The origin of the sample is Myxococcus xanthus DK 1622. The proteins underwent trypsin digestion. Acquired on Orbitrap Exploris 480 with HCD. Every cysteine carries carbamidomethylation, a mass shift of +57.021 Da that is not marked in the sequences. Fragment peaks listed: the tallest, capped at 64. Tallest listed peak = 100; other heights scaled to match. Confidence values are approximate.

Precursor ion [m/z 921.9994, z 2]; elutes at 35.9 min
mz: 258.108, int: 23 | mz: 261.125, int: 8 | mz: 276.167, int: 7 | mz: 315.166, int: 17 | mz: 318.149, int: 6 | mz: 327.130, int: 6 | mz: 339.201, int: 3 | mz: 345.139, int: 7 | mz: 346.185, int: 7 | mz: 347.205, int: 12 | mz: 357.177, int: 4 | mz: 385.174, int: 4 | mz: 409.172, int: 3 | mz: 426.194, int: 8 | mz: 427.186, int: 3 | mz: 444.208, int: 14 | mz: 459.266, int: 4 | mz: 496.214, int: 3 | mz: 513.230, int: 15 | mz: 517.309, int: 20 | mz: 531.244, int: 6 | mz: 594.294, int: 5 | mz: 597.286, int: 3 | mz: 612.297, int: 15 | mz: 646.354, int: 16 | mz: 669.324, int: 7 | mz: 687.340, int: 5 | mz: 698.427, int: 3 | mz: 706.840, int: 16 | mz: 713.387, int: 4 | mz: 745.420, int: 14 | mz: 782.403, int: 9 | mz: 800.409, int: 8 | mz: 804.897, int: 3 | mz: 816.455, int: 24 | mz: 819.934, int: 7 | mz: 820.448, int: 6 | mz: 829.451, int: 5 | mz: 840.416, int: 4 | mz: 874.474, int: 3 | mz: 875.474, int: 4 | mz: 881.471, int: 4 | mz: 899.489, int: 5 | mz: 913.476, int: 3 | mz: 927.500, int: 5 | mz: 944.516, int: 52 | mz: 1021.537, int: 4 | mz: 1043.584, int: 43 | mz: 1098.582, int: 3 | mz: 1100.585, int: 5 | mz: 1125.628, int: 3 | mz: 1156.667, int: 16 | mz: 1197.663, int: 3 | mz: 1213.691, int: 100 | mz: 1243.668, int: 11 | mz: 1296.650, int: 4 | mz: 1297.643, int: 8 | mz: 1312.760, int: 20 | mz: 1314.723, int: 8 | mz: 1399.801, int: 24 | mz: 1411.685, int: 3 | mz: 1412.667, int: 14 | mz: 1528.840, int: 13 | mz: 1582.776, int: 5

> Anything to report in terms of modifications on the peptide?
No reportable modification.

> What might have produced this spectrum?
SVQESVGLVQAVEGLATR, probability 99%

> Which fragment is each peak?
258.11 QE internal | 276.17 y2+ | 315.17 b3+ | 327.13 QES-H2O internal | 345.14 QES internal | 347.21 y3+ | 357.18 VQE internal | 426.19 b4-H2O+ | 427.19 b4-NH3+ | 444.21 b4+ | 513.23 b5-H2O+ | 517.31 y5+ | 531.24 b5+ | 612.30 b6-H2O+ | 646.35 y6+ | 669.32 b7-H2O+ | 687.34 b7+ | 745.42 y7+ | 782.40 b8-H2O+ | 800.41 b8+ | 816.46 y8+ | 819.93 y16-H2O++ | 820.45 y16-NH3++ | 881.47 b9-H2O+ | 899.49 b9+ | 913.48 prec-NH3++ | 927.50 y9-NH3+ | 944.52 y9+ | 1043.58 y10+ | 1098.58 b11+ | 1156.67 y11+ | 1197.66 b12+ | 1213.69 y12+ | 1312.76 y13+ | 1399.80 y14+ | 1528.84 y15+

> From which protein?
Chemotaxis protein (HNV28_22430, A0A7Y4IL09), residues 25 to 42.

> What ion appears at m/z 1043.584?
The peak at m/z 1043.584 belongs to y10+, i.e. the last 10 residues (VQAVEGLATR), charge 1+.

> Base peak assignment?
The annotation at m/z 1213.691 is y12+, which stands for the last 12 residues (GLVQAVEGLATR), charge 1+.